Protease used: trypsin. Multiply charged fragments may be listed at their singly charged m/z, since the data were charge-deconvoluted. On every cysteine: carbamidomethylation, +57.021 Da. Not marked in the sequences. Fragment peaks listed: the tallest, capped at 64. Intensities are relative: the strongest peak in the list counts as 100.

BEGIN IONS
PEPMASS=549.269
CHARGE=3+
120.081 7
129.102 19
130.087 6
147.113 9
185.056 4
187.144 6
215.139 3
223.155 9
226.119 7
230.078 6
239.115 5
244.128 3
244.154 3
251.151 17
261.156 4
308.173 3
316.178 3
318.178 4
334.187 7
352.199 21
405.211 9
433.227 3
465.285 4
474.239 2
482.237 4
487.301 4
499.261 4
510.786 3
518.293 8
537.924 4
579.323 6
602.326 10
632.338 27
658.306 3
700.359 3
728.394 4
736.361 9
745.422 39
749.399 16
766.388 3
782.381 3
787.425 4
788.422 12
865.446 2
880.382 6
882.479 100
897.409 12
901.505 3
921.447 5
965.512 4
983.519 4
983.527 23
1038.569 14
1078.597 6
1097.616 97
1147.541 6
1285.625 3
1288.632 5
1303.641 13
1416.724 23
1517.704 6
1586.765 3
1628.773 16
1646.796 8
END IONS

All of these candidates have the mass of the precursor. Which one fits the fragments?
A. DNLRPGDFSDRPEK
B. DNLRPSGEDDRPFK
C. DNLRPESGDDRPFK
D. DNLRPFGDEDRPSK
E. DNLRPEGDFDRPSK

The answer is DNLRPEGDFDRPSK, option E. How many b and y ions match? 6 for A, 7 for B, 7 for C, 10 for D and 14 for E.

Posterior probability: 0.99
Peak annotations:
y1	147.113
y4	487.301
y4^2	244.154
y5	602.326
y6	749.399
y8	921.447
y10	1147.541
y11	1303.641
y12	1416.724
b2	230.078
b4	499.261
b7	782.381
b8	897.409
b11^2	658.306
y1-18	129.102
y1-17	130.087
y11-18	1285.625
y12-17^2	700.359
b4-17	482.237
b8-17	880.382
imm(F)	120.081